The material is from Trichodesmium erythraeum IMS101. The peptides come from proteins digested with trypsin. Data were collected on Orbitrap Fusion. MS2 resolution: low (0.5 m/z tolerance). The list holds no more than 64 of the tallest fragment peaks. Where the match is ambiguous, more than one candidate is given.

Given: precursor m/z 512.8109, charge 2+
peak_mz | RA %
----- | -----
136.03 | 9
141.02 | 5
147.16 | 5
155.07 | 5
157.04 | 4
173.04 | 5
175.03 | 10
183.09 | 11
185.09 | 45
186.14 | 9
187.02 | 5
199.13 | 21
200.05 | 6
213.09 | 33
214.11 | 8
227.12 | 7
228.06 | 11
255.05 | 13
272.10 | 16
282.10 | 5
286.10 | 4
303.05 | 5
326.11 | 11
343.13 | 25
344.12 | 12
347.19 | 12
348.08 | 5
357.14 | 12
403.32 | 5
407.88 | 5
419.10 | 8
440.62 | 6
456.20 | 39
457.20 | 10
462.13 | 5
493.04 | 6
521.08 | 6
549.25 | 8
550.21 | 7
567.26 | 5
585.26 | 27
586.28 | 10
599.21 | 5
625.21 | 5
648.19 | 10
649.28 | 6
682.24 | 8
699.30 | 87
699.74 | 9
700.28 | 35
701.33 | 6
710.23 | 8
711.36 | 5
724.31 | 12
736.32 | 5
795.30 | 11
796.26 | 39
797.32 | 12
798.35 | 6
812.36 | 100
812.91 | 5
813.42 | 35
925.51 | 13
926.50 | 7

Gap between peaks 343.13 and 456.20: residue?
Gap: 113.07 | Match: leucine or isoleucine (L/I) | Residue mass: 113.08

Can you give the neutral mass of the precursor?
Take the m/z, subtract 1.00728, multiply what remains by 2, and you get 1023.607 Da.

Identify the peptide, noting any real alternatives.
#1 VLINEIAPR (confidence 99%)

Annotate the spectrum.
* 157.04 = y(1)-H2O
* 175.03 = y(1)
* 185.09 = a(2)
* 213.09 = b(2)
* 255.05 = y(2)-NH3
* 272.10 = y(2)
* 326.11 = b(3) or y(3)-NH3
* 343.13 = y(3)
* 456.20 = y(4)
* 457.20 = y(4) isotope
* 567.26 = y(5)-H2O
* 585.26 = y(5)
* 586.28 = y(5) isotope
* 682.24 = b(6) or y(6)-NH3
* 699.30 = y(6)
* 736.32 = b(7)-NH3
* 795.30 = y(7)-NH3
* 812.36 = y(7)
* 925.51 = y(8)
* 926.50 = y(8) isotope

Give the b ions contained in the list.
b2.

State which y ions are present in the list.
y1, y2, y3, y4, y5, y6, y7 and y8.

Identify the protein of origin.
N5-carboxyaminoimidazole ribonucleotide synthase (purK, Q115R1), residues 263 to 271.

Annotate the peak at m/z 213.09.
At m/z 213.09: b(2), corresponding to the first 2 residues (VL), charge 1+.